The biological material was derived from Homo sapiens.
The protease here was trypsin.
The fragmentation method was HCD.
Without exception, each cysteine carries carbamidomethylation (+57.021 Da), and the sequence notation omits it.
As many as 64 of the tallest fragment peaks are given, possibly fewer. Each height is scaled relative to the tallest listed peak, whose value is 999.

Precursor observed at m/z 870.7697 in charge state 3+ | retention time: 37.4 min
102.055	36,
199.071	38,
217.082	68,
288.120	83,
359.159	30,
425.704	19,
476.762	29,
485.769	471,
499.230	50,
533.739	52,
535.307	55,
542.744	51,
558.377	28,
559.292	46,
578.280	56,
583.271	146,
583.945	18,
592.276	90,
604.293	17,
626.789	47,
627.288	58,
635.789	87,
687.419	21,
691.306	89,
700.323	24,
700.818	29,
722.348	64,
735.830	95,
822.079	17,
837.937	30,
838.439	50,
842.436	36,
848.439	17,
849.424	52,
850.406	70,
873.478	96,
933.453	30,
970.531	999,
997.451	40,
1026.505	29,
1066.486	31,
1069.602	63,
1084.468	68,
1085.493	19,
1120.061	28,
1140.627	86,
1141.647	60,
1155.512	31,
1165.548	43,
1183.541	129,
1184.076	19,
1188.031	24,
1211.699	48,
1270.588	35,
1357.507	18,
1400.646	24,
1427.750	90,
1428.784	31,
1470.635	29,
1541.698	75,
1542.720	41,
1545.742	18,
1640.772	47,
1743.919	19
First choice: FPQSVYQM[Oxidation]SVSEAAVPGEEVGRVK - 0.65; or PFQSVYQM[Oxidation]SVSEAAVPGEEVGRVK - 0.30
Precursor neutral mass: 2609.287 Da
Assigned peaks (best match): 102.055 imm E, 199.071 SE-H2O internal, 217.082 SE internal, 288.120 SEA internal, 359.159 SEAA internal, 476.762 y(9)-H2O++, 485.769 y(9)++, 535.307 y(10)++, 558.377 y(5), 559.292 b(5), 687.419 y(6), 722.348 b(6), 850.406 b(7), 873.478 y(8), 933.453 b(8)-CH4SO, 970.531 y(9), 997.451 b(8), 1026.505 y(19)++, 1066.486 b(9)-H2O, 1069.602 y(10), 1084.468 b(9), 1140.627 y(11), 1165.548 b(10)-H2O, 1183.541 b(10), 1270.588 b(11), 1427.750 y(14), 1470.635 b(13), 1541.698 b(14), 1640.772 b(15)